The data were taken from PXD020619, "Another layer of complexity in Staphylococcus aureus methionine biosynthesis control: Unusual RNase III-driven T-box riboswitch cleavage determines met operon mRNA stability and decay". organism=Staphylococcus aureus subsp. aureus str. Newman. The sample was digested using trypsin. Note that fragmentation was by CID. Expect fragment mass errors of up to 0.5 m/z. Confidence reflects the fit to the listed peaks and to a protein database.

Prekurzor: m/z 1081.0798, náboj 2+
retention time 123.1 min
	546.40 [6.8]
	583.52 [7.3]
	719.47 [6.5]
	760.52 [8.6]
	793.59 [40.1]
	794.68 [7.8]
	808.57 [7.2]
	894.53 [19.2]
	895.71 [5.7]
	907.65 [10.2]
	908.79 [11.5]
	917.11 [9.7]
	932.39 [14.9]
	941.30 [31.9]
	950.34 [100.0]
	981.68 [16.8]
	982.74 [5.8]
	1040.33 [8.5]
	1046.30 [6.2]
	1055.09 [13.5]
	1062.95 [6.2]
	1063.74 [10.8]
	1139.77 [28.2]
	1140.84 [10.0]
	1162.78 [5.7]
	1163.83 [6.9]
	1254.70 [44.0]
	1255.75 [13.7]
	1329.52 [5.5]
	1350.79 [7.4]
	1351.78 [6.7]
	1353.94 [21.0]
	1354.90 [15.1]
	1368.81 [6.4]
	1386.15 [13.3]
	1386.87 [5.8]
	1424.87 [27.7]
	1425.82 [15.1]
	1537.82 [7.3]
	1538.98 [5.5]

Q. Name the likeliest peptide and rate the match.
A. YVPYTIAVNGTSTPNLSDLK[Label:13C(6)15N(2)]
Estimated confidence: 0.90
Also possible: none

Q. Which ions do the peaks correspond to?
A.
950.34	y18++
1254.70	y12
941.30	y18-H2O++
1424.87	y14
1353.94	y13
1425.82	y14 iso1
1354.90	y13 iso1
1255.75	y12 iso1
907.65	b8
760.52	y15-H2O++
1350.79	b13-NH3
583.52	y5
1537.82	y15
808.57	b7
1351.78	b13-NH3 iso1
719.47	b6-H2O
1162.78	b11-NH3
1538.98	y15 iso1

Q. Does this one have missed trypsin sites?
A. Missed sites: 0.